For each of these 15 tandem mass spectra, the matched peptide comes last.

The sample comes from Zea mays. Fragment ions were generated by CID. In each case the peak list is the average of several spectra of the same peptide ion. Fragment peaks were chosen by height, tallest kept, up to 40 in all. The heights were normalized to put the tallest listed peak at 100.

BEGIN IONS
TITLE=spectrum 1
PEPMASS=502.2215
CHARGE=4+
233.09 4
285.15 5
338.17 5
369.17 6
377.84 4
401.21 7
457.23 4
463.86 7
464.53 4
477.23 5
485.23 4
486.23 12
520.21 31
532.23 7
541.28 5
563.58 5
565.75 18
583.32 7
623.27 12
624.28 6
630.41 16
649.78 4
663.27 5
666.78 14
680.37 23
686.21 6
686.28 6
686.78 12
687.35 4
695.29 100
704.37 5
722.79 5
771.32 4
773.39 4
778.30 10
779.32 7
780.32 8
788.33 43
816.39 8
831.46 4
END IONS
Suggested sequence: MEGLWGSDC[Carbamidomethyl]HEFRPER
Posterior probability: 0.99
Share of listed intensity explained: 59%
Backbone bonds with an ion: 8 of 15
Identified fragments:
| m/z | ion |
|---|---|
| 233.09 | a2+ |
| 401.21 | y3+ |
| 463.86 | y11+++ |
| 486.23 | internal EGLW |
| 563.58 | y13+++ |
| 565.75 | y8++ |
| 623.27 | y9++ |
| 666.78 | y10++ |
| 686.28 | y11-H2O++ |
| 686.78 | y11-NH3++ |
| 687.35 | y5-NH3+ |
| 695.29 | y11++ |
| 704.37 | y5+ |
| 779.32 | y12-H2O++ |
| 788.33 | y12++ |
| 816.39 | y6-NH3+ |

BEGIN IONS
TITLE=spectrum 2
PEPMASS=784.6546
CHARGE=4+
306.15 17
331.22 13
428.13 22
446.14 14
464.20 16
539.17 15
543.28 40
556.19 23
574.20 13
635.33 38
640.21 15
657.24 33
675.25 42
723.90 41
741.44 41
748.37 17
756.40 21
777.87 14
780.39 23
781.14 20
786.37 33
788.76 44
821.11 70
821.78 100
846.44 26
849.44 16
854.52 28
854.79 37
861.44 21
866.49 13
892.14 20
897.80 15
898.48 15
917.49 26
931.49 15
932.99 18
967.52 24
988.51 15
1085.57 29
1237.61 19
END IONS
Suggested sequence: N[Deamidated]GDGTQTPPPHVAMLATPGMGHLIPLAELAK
Posterior probability: 0.90
Share of listed intensity explained: 51%
Backbone bonds with an ion: 13 of 30
Identified fragments:
| m/z | ion |
|---|---|
| 331.22 | y3+ |
| 428.13 | b5-H2O+ |
| 446.14 | b5+ |
| 556.19 | b6-H2O+ |
| 574.20 | b6+ |
| 657.24 | b7-H2O+ |
| 675.25 | b7+ |
| 723.90 | y14++ |
| 741.44 | y7+ |
| 756.40 | y22+++ |
| 780.39 | prec-NH3++++ |
| 788.76 | y23+++ |
| 821.11 | y24+++ |
| 854.52 | y8+ |
| 854.79 | y25+++ |
| 866.49 | y17++ |
| 967.52 | y19++ |
| 988.51 | y29+++ |
| 1085.57 | y21++ |

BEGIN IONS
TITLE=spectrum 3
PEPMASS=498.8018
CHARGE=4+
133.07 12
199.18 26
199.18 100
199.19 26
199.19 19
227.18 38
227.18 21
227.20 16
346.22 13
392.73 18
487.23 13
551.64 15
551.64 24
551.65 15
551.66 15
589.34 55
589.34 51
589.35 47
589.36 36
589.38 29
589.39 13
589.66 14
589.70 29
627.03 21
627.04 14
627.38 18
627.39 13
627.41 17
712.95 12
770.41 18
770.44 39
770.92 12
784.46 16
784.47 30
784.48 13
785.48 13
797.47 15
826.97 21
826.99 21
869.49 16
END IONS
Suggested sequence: LLILDQIKRDPELVQAK
Posterior probability: 0.90
Share of listed intensity explained: 35%
Backbone bonds with an ion: 6 of 16
Identified fragments:
| m/z | ion |
|---|---|
| 199.18 | a2+ |
| 227.18 | b2+ |
| 346.22 | y3+ |
| 392.73 | y7++ |
| 551.65 | y14+++ |
| 589.34 | y15+++ |
| 627.03 | y16+++ |
| 770.44 | y13++ |
| 784.46 | y7+ |
| 826.97 | y14++ |

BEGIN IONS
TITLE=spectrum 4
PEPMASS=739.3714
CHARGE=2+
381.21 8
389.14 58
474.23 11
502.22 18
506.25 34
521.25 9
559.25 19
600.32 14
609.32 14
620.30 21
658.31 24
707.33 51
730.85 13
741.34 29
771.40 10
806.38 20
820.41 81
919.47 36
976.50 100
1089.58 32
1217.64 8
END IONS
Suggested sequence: MEQLGVLSNPDFK
Posterior probability: 0.99
Share of listed intensity explained: 89%
Backbone bonds with an ion: 8 of 12
Identified fragments:
| m/z | ion |
|---|---|
| 389.14 | b3+ |
| 474.23 | a4+ |
| 502.22 | b4+ |
| 506.25 | y4+ |
| 559.25 | b5+ |
| 600.32 | y11-H2O++ |
| 609.32 | y11++ |
| 620.30 | y5+ |
| 658.31 | b6+ |
| 707.33 | y6+ |
| 730.85 | prec-NH3++ |
| 771.40 | b7+ |
| 820.41 | y7+ |
| 919.47 | y8+ |
| 976.50 | y9+ |
| 1089.58 | y10+ |
| 1217.64 | y11+ |

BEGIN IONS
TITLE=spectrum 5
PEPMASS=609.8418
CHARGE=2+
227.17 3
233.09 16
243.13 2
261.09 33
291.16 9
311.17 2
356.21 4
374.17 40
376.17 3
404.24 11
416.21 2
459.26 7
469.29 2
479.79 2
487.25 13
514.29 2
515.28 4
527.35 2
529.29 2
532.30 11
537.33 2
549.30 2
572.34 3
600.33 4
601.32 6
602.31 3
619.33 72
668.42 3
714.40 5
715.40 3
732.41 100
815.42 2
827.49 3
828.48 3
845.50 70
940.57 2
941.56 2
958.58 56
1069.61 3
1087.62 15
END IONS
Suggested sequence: MELLLSQLSGK
Posterior probability: 0.99
Share of listed intensity explained: 97%
Backbone bonds with an ion: 8 of 10
Identified fragments:
| m/z | ion |
|---|---|
| 227.17 | internal LL |
| 233.09 | a2+ |
| 243.13 | internal EL |
| 261.09 | b2+ |
| 291.16 | y3+ |
| 356.21 | internal ELL |
| 374.17 | b3+ |
| 404.24 | y4+ |
| 416.21 | internal SQLS |
| 459.26 | a4+ |
| 469.29 | internal ELLL |
| 479.79 | y9++ |
| 487.25 | b4+ |
| 514.29 | y5-H2O+ |
| 515.28 | y5-NH3+ |
| 532.30 | y5+ |
| 572.34 | a5+ |
| 600.33 | b5+ |
| 601.32 | prec-NH3++ |
| 602.31 | y6-NH3+ |
| 619.33 | y6+ |
| 714.40 | y7-H2O+ |
| 715.40 | y7-NH3+ |
| 732.41 | y7+ |
| 815.42 | b7+ |
| 827.49 | y8-H2O+ |
| 828.48 | y8-H2O+ iso1 |
| 845.50 | y8+ |
| 940.57 | y9-H2O+ |
| 941.56 | y9-NH3+ |
| 958.58 | y9+ |
| 1069.61 | y10-H2O+ |
| 1087.62 | y10+ |

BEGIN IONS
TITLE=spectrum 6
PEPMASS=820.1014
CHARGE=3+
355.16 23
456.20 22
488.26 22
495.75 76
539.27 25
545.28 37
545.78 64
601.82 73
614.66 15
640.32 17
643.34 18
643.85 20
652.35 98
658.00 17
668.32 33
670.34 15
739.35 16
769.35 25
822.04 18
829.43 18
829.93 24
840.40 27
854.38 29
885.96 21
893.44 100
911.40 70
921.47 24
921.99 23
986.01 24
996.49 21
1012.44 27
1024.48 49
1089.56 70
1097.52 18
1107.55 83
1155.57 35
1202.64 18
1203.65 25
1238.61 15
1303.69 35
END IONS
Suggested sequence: MGAPPKPDVPVITPQELAEADGIL
Posterior probability: 0.90
Share of listed intensity explained: 70%
Backbone bonds with an ion: 10 of 23
Identified fragments:
| m/z | ion |
|---|---|
| 355.16 | internal PQE |
| 456.20 | internal TPQE |
| 488.26 | y5+ |
| 495.75 | b10++ |
| 539.27 | internal PQELA |
| 545.28 | b11++ |
| 601.82 | b12++ |
| 643.34 | b13-H2O++ |
| 643.85 | b13-H2O++ iso1 |
| 652.35 | b13++ |
| 668.32 | internal PQELAE |
| 670.34 | y7-H2O+ |
| 829.43 | b16++ |
| 829.93 | b16++ iso1 |
| 885.96 | b17++ |
| 893.44 | b9+ |
| 921.47 | b18++ |
| 921.99 | b18++ iso1 |
| 986.01 | b19++ |
| 1089.56 | b11+ |
| 1107.55 | b22++ |
| 1155.57 | y11+ |
| 1202.64 | b12+ |
| 1203.65 | b12+ iso1 |
| 1238.61 | y12-H2O+ |
| 1303.69 | b13+ |

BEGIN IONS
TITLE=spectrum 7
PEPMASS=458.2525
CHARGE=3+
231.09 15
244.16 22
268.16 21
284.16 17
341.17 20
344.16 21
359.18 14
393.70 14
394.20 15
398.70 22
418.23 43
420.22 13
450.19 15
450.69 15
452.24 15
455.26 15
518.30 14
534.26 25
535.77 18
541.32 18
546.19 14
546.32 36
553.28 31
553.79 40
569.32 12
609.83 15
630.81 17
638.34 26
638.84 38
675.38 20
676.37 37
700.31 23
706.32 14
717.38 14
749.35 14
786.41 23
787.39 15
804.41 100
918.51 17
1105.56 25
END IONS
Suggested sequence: PGISTIEEKSVGR
Posterior probability: 0.99
Share of listed intensity explained: 58%
Backbone bonds with an ion: 7 of 12
Identified fragments:
| m/z | ion |
|---|---|
| 268.16 | b3+ |
| 359.18 | internal GIST |
| 393.70 | y7-H2O++ |
| 394.20 | y7-NH3++ |
| 418.23 | y4+ |
| 452.24 | prec-H2O+++ |
| 541.32 | a6+ |
| 546.32 | y5+ |
| 553.28 | y10++ |
| 553.79 | y10++ iso1 |
| 569.32 | b6+ |
| 609.83 | y11++ |
| 638.34 | y12++ |
| 638.84 | y12++ iso1 |
| 675.38 | y6+ |
| 786.41 | y7-H2O+ |
| 787.39 | y7-NH3+ |
| 804.41 | y7+ |
| 1105.56 | y10+ |

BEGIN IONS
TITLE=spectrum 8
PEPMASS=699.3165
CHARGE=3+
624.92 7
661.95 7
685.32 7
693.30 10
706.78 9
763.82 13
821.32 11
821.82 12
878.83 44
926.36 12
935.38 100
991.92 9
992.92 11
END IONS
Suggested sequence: LLLDDNDMQDHTTADHNK
Posterior probability: 0.90
Share of listed intensity explained: 90%
Backbone bonds with an ion: 7 of 17
Identified fragments:
| m/z | ion |
|---|---|
| 685.32 | y6+ |
| 693.30 | prec-H2O+++ |
| 706.78 | y12++ |
| 763.82 | y13++ |
| 821.32 | y14++ |
| 821.82 | y14++ iso1 |
| 878.83 | y15++ |
| 926.36 | y16-H2O++ |
| 935.38 | y16++ |
| 991.92 | y17++ |

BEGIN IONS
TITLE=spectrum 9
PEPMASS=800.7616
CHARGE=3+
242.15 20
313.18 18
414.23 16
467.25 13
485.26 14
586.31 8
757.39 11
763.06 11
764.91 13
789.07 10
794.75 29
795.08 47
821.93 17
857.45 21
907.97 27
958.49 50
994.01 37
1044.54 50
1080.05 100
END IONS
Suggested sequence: LQATATTANPLELRPVFEC[Carbamidomethyl]LR
Posterior probability: 0.90
Share of listed intensity explained: 96%
Backbone bonds with an ion: 9 of 20
Identified fragments:
| m/z | ion |
|---|---|
| 242.15 | b2+ |
| 313.18 | b3+ |
| 414.23 | b4+ |
| 467.25 | b5-H2O+ |
| 485.26 | b5+ |
| 586.31 | b6+ |
| 763.06 | y20+++ |
| 764.91 | y12++ |
| 794.75 | prec-H2O+++ |
| 795.08 | prec-NH3+++ |
| 821.93 | y13++ |
| 857.45 | y14++ |
| 907.97 | y15++ |
| 958.49 | y16++ |
| 994.01 | y17++ |
| 1044.54 | y18++ |
| 1080.05 | y19++ |

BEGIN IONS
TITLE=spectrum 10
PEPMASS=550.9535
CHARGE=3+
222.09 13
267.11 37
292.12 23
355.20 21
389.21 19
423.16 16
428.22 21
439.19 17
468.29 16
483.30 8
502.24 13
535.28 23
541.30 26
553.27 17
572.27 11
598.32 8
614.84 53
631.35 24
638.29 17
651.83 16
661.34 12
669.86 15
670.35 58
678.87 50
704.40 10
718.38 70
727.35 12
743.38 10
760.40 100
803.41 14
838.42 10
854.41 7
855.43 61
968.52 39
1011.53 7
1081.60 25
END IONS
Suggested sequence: MYQFLLHSYLHAK
Posterior probability: 0.99
Share of listed intensity explained: 79%
Backbone bonds with an ion: 10 of 12
Identified fragments:
| m/z | ion |
|---|---|
| 267.11 | a2+ |
| 292.12 | internal YQ |
| 355.20 | y3+ |
| 389.21 | internal QFL |
| 423.16 | b3+ |
| 428.22 | y7++ |
| 439.19 | internal YQF |
| 468.29 | y4+ |
| 502.24 | b8-NH3++ |
| 541.30 | y9++ |
| 614.84 | y10++ |
| 631.35 | y5+ |
| 669.86 | y11-H2O++ |
| 670.35 | y11-NH3++ |
| 678.87 | y11++ |
| 718.38 | y6+ |
| 760.40 | y12++ |
| 838.42 | y7-NH3+ |
| 855.43 | y7+ |
| 968.52 | y8+ |
| 1081.60 | y9+ |

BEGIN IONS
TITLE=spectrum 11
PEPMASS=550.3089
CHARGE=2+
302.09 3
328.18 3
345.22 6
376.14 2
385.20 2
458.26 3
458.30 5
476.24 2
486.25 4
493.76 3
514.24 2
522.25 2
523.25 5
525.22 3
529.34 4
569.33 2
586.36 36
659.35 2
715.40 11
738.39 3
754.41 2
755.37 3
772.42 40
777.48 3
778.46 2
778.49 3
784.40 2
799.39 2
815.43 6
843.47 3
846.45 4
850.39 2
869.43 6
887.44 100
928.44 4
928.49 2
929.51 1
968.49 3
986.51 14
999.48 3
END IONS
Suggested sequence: LVDGEGALAVR
Posterior probability: 0.99
Share of listed intensity explained: 80%
Backbone bonds with an ion: 8 of 10
Identified fragments:
| m/z | ion |
|---|---|
| 302.09 | internal DGE |
| 328.18 | b3+ |
| 345.22 | y3+ |
| 385.20 | b4+ |
| 458.30 | y4+ |
| 486.25 | a5+ |
| 493.76 | y10++ |
| 514.24 | b5+ |
| 529.34 | y5+ |
| 569.33 | y6-NH3+ |
| 586.36 | y6+ |
| 715.40 | y7+ |
| 754.41 | y8-H2O+ |
| 772.42 | y8+ |
| 869.43 | y9-H2O+ |
| 887.44 | y9+ |
| 968.49 | y10-H2O+ |
| 986.51 | y10+ |

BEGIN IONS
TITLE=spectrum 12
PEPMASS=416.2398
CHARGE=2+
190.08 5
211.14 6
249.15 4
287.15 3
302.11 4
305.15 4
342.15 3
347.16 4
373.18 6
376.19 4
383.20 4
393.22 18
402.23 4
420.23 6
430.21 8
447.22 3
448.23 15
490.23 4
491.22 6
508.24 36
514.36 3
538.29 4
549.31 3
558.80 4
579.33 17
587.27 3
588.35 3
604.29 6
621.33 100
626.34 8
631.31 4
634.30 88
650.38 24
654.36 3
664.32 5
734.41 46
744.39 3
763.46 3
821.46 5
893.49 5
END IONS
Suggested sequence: PIIDAFR
Posterior probability: 0.99
Share of listed intensity explained: 48%
Backbone bonds with an ion: 4 of 6
Identified fragments:
| m/z | ion |
|---|---|
| 211.14 | b2+ |
| 305.15 | y2-NH3+ |
| 376.19 | y3-NH3+ |
| 393.22 | y3+ |
| 447.22 | internal IDAF |
| 490.23 | y4-H2O+ |
| 491.22 | y4-NH3+ |
| 508.24 | y4+ |
| 604.29 | y5-NH3+ |
| 621.33 | y5+ |
| 734.41 | y6+ |

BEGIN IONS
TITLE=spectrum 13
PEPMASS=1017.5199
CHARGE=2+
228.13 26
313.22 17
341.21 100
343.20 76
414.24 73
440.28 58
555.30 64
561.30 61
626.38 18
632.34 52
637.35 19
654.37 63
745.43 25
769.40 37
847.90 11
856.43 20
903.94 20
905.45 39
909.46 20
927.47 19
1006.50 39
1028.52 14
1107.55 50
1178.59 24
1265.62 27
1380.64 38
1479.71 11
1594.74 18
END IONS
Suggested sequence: NLLVDVDSATTC[Carbamidomethyl]LAFAPAR
Posterior probability: 0.99
Share of listed intensity explained: 99%
Backbone bonds with an ion: 15 of 18
Identified fragments:
| m/z | ion |
|---|---|
| 228.13 | b2+ |
| 313.22 | a3+ |
| 341.21 | b3+ |
| 343.20 | y3+ |
| 414.24 | y4+ |
| 440.28 | b4+ |
| 555.30 | b5+ |
| 561.30 | y5+ |
| 626.38 | a6+ |
| 632.34 | y6+ |
| 637.35 | b6-NH3+ |
| 654.37 | b6+ |
| 745.43 | y7+ |
| 769.40 | b7+ |
| 856.43 | b8+ |
| 903.94 | y17++ |
| 905.45 | y8+ |
| 909.46 | b9-H2O+ |
| 927.47 | b9+ |
| 1006.50 | y9+ |
| 1028.52 | b10+ |
| 1107.55 | y10+ |
| 1178.59 | y11+ |
| 1265.62 | y12+ |
| 1380.64 | y13+ |
| 1479.71 | y14+ |
| 1594.74 | y15+ |

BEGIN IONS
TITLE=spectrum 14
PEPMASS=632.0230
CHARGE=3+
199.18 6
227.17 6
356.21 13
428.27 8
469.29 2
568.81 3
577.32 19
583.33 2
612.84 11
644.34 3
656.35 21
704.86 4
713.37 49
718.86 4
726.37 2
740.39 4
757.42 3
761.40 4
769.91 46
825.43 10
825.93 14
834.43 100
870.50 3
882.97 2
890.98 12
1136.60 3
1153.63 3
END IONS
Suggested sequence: LIELNSAPWIITDRPR
Posterior probability: 0.99
Share of listed intensity explained: 98%
Backbone bonds with an ion: 11 of 15
Identified fragments:
| m/z | ion |
|---|---|
| 199.18 | a2+ |
| 227.17 | b2+ |
| 356.21 | b3+ |
| 428.27 | y3+ |
| 469.29 | b4+ |
| 568.81 | y9-NH3++ |
| 577.32 | y9++ |
| 583.33 | b5+ |
| 612.84 | y10++ |
| 644.34 | y5+ |
| 656.35 | y11++ |
| 704.86 | y12-NH3++ |
| 713.37 | y12++ |
| 726.37 | internal PWIITD |
| 740.39 | y6-NH3+ |
| 757.42 | y6+ |
| 761.40 | y13-NH3++ |
| 769.91 | y13++ |
| 825.43 | y14-H2O++ |
| 825.93 | y14-NH3++ |
| 834.43 | y14++ |
| 870.50 | y7+ |
| 890.98 | y15++ |
| 1136.60 | y9-NH3+ |
| 1153.63 | y9+ |

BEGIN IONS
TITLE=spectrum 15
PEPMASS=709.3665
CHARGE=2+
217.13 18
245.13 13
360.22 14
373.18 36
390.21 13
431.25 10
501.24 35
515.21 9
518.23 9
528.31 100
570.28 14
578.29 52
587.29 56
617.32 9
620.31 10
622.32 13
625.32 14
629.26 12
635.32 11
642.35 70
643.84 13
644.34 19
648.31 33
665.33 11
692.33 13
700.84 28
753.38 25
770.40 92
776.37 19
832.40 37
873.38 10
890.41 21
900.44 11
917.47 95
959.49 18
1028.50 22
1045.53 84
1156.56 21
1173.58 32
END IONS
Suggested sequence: MLQQFQNPANVK
Posterior probability: 0.99
Share of listed intensity explained: 82%
Backbone bonds with an ion: 9 of 11
Identified fragments:
| m/z | ion |
|---|---|
| 217.13 | a2+ |
| 245.13 | b2+ |
| 360.22 | y3+ |
| 373.18 | b3+ |
| 431.25 | y4+ |
| 501.24 | b4+ |
| 518.23 | internal QFQN |
| 528.31 | y5+ |
| 587.29 | y10++ |
| 620.31 | a5+ |
| 625.32 | y6-NH3+ |
| 635.32 | y11-NH3++ |
| 642.35 | y6+ |
| 643.84 | y11++ |
| 644.34 | y11++ iso1 |
| 648.31 | b5+ |
| 700.84 | prec-NH3++ |
| 753.38 | y7-NH3+ |
| 770.40 | y7+ |
| 776.37 | b6+ |
| 873.38 | b7-NH3+ |
| 890.41 | b7+ |
| 900.44 | y8-NH3+ |
| 917.47 | y8+ |
| 1028.50 | y9-NH3+ |
| 1045.53 | y9+ |
| 1156.56 | y10-NH3+ |
| 1173.58 | y10+ |